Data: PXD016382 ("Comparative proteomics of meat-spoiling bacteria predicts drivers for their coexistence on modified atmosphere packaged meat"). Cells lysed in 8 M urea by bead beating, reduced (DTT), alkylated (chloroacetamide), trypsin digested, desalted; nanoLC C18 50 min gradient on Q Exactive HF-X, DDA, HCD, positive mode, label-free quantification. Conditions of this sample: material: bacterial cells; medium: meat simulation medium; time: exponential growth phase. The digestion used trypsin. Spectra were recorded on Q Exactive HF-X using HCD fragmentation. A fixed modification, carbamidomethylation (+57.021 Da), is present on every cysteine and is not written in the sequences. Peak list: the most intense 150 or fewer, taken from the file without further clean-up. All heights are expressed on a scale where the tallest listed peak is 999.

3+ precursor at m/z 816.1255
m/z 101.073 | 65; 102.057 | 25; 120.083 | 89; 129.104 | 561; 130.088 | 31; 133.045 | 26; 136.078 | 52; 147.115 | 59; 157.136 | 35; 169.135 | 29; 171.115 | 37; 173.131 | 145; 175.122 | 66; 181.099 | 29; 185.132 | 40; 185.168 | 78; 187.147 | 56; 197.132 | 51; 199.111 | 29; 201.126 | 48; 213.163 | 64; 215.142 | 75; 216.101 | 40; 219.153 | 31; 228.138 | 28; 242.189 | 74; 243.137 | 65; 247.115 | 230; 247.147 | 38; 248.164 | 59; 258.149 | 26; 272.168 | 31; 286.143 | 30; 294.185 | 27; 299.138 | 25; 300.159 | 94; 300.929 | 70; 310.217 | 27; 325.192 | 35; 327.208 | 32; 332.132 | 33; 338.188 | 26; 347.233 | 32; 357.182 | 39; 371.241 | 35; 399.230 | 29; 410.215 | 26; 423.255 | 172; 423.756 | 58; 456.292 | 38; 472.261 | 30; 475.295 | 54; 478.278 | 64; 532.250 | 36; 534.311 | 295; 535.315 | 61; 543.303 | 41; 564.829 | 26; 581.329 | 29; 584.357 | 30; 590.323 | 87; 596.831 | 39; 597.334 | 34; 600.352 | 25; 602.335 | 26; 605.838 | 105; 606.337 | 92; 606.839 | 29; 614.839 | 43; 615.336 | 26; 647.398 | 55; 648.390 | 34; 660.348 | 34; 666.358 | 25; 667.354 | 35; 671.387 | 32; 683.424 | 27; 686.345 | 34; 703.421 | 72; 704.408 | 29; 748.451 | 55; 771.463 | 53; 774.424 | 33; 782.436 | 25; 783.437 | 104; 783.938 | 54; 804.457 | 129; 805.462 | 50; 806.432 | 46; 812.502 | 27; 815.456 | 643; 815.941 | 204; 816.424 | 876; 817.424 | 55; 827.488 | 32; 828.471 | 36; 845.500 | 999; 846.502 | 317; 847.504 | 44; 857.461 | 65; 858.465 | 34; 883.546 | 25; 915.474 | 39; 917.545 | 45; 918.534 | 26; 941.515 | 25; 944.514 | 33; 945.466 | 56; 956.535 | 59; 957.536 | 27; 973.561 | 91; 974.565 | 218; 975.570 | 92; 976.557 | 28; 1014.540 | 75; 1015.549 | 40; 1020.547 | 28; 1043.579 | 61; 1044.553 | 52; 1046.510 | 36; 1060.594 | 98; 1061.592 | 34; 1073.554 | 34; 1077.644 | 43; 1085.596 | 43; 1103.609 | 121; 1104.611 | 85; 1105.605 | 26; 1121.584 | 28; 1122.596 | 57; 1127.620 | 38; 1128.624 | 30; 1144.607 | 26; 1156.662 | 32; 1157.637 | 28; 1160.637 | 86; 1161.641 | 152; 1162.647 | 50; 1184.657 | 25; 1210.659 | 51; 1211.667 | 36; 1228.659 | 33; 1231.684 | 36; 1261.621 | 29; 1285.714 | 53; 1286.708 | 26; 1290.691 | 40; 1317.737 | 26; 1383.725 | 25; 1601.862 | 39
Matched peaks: y1 (175.122), y2 (338.188), y4 (534.311), y5 (647.398), y6 (748.451), y7 (845.500), y7^2+ (423.255), y8 (973.561), y9 (1060.594), y10 (1161.641), y10^2+ (581.329), y11 (1290.691), b2 (213.163), b9 (883.546), b10 (1043.579), b11 (1156.662), b12 (1285.714), b15 (1601.862), y7-18 (827.488), y7-17 (828.471), y8-17 (956.535), y8-18^2+ (478.278), y10-17 (1144.607), y19-18^2+ (1044.553), b21-18^2+ (1127.620), a2 (185.168), int GGL (228.138), int LPV (310.217), int PGGL (325.192), int PGGLF (472.261), int PGGLFA (543.303), int PTLPVY (671.387), Imm-Q (101.073), Imm-E (102.057), Imm-F (120.083), Imm-C(cam) (133.045), Imm-Y (136.078), y7^2+ isotope (423.756), y4 isotope (535.315), y7 isotope (846.502), y7 2nd isotope (847.504), y8-17 isotope (957.536), y9 isotope (1061.592), y10 isotope (1162.647), b12 isotope (1286.708)
Proposed sequence: VLKPGGLFACLETSQPTLPVYR 0.99
Theoretical neutral mass: 2445.3090 Da
Error: +18.7 ppm
Bond coverage: 13 of 21
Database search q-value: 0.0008
Taxon: Brochothrix thermosphacta
Measured neutral mass: 2445.355 Da
Order not shown by the fragments: V1-L2, K3-A9, P19-V20
Looks chimeric with: LADVAPTM(ox)LDLLDVK (2+, m/z 815.45): y1 (147.115), b2 (185.132), b3 (300.159), b4 (399.230), y10 (1160.637), y11 (1231.684)